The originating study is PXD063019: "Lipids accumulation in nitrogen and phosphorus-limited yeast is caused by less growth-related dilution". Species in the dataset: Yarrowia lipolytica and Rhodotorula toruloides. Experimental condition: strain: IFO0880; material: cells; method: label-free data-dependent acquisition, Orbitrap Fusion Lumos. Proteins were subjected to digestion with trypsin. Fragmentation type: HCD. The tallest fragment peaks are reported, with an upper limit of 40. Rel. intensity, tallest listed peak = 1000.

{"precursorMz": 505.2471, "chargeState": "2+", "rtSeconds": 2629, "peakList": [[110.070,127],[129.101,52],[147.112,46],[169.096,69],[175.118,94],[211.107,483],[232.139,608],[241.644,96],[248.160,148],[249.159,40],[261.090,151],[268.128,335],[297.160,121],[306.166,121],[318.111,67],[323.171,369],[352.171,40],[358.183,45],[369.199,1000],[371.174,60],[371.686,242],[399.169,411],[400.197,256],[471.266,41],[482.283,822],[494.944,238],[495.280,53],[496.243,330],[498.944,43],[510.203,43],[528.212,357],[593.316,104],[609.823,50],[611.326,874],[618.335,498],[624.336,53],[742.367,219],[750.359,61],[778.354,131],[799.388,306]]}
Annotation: 369.199 (y3) | 611.326 (y5) | 482.283 (y4) | 232.139 (y2) | 399.169 (b3) | 528.212 (b4) | 496.243 (p-H2O++) | 778.354 (b6) | 110.070 (imm(H)) | 306.166 (y5++) | 297.160 (y5-H2O++) | 593.316 (y5-H2O) | 241.644 (y4++) | 175.118 (y1) | 750.359 (a6) | 371.174 (a3) | 510.203 (b4-H2O) | 352.171 (y3-NH3)
Best candidate: VC[+125.0477]AELHGR
Assignment confidence: 0.98
Formula: C42H68N14O13S
Monoisotopic mass: 1008.4811 Da
Error: -1.4 ppm
Matched intensity: 59%
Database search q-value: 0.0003
Neutral mass: 1008.480 Da
Stretches of unproven order: V1-A3